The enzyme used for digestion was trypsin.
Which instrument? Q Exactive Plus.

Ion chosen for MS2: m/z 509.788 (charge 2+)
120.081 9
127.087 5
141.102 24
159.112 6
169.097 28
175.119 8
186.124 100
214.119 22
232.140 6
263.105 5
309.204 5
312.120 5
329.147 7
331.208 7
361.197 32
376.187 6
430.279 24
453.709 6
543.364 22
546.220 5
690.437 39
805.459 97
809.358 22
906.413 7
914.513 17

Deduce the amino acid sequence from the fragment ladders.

The neutral mass is 1017.561 Da for the 2+ precursor at m/z 509.788.

y ions, from the C-terminus, starting at water plus a proton (19.018):
y1 175.119: +156.101 = R
y2 232.140: +57.021 = G
y3 331.208: +99.068 = V
y4 430.279: +99.071 = V
y5 543.364: +113.085 = L/I
y6 690.437: +147.073 = F
y7 805.459: +115.022 = D
Step from the last y ion to MH+: 213.11 = perhaps G + R, or N + V (order unknown)

Take a proton (1.007) as the start and read the b series from the N-terminus:
b2 214.119: +213.112 = perhaps G + R, or N + V (order unknown)
b3 329.147: +115.028 = D

What the steps support is <213.112>DFLVVGR; they leave the rest open. Read L as L or I.

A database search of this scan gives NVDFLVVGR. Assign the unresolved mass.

213.112 = NV (calculated 213.111)
Peptide mass: 1017.561 Da (calculated).

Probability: 99%
Peak assignments:
ion	m/z
a2+	186.124
y7+	805.459
y6+	690.437
y4+	430.279
b2+	214.119
y5+	543.364
imm(F)	120.081
y1+	175.119
b3+	329.147
y3+	331.208
int DFL	376.187
y2+	232.140
int DF	263.105
b3-NH3+	312.120